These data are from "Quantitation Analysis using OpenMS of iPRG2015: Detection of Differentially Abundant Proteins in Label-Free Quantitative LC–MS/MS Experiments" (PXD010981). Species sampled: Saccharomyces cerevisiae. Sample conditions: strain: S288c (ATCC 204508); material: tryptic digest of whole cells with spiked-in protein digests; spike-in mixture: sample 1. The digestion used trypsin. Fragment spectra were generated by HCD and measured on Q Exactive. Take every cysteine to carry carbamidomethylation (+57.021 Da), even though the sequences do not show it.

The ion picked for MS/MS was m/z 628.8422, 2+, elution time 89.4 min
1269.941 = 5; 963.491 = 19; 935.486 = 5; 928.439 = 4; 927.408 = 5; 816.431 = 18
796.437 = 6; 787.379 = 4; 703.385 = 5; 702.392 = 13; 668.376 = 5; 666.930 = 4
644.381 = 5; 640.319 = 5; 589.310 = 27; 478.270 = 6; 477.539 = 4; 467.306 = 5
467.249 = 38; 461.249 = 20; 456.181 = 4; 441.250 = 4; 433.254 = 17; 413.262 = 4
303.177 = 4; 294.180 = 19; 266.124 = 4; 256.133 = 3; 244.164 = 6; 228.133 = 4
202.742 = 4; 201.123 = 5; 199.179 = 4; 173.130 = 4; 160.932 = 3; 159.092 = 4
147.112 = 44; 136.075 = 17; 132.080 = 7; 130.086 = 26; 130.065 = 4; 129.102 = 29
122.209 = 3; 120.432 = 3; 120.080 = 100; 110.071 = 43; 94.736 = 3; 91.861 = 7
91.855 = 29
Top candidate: (-17.03)-QLVHQLNFFK (very high, 99%)
PTMs: cyclisation to pyroglutamate on the N-terminus
Calculated mass: 1255.6713 Da
Error: -1.2 ppm
Explained intensity: 72%
Bond coverage: 7 of 9
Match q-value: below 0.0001
Marked peaks: 147.112 [y1] | 294.180 [y2] | 441.250 [y3] | 668.376 [y5] | 796.437 [y6] | 467.249 [y7^2+] | 461.249 [b4] | 589.310 [b5] | 702.392 [b6] | 816.431 [b7] | 963.491 [b8] | 129.102 [y1-H2O] | 130.086 [y1-NH3] | 433.254 [a4] | 228.133 [int LN] | 266.124 [int HQ] | 110.071 [immonium H] | 120.080 [immonium F]